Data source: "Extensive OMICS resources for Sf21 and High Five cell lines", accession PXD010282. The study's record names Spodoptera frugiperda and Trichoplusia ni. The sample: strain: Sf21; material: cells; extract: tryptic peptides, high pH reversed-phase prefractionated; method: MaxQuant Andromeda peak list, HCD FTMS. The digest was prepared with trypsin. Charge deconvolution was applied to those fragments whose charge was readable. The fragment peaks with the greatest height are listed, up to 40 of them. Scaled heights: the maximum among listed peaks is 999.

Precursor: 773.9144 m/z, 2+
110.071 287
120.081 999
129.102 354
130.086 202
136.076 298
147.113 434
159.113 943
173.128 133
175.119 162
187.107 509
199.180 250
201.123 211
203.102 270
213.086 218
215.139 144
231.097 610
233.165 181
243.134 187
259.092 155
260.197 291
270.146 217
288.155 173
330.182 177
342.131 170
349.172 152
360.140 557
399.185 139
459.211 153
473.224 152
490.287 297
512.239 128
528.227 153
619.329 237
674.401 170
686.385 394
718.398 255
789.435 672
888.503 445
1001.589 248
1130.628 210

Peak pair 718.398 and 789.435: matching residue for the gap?
The interval measures 71.037 and matches alanine (A), residue mass 71.037.

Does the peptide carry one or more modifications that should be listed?
No, none to report.

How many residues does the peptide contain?
Residue count: 14.

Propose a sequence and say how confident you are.
1) SVTEELVAVETEIK	99%

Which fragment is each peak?
m/z 147.11: y1
m/z 260.20: y2
m/z 490.29: y4
m/z 619.33: y5
m/z 718.40: y6
m/z 789.44: y7
m/z 888.50: y8
m/z 1001.59: y9
m/z 1130.63: y10
m/z 187.11: b2
m/z 288.16: b3
m/z 129.10: y1-18
m/z 130.09: y1-17
m/z 270.15: b3-18
m/z 399.19: b4-18
m/z 528.23: b5-18
m/z 159.11: a2
m/z 173.13: int VT-28
m/z 201.12: int VT
m/z 203.10: int TE-28
m/z 213.09: int TE-18
m/z 215.14: int EL-28
m/z 231.10: int TE
m/z 243.13: int EL
m/z 259.09: int EE
m/z 342.13: int TEE-18
m/z 360.14: int TEE
m/z 459.21: int VTEE
m/z 473.22: int TEEL

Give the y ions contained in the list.
y1, y2, y4, y5, y6, y7, y8, y9 and y10.

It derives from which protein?
LOW QUALITY PROTEIN: protein ELYS (LOC118272375, A0A9R0F7Q0, Spodoptera frugiperda), residues 2201 to 2214; it is shared, with other genes numbering 1.